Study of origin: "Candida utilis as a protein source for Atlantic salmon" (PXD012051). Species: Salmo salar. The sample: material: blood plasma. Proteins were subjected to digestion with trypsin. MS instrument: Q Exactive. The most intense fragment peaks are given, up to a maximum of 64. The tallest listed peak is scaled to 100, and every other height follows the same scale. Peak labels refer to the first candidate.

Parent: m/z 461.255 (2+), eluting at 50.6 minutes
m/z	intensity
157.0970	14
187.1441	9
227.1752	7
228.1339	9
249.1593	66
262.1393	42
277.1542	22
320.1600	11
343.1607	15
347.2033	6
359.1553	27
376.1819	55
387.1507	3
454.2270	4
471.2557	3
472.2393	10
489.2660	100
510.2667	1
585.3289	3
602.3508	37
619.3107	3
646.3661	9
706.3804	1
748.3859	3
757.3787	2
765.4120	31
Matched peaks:
- 262.14: y2
- 376.18: y3
- 489.27: y4
- 602.35: y5
- 765.41: y6
- 157.10: b2
- 320.16: b3
- 359.16: y3-NH3
- 471.26: y4-H2O
- 472.24: y4-NH3
- 585.33: y5-NH3
- 748.39: y6-NH3
- 227.18: int IL
- 228.13: int LN
- 249.16: int YI-CO
- 277.15: int YI
- 343.16: int LND
Sequence: GVYILNDK
Chance of being right: 99%
Formula: C42H68N10O13 | Intensity explained: 92% | Protein match: Complement C3 isoform X1 (LOC106564830, A0A1S3L7F1) | Protein positions: 594-601 | Taxon: Salmo salar | Stretches of unproven order: G1-V2, D7-K8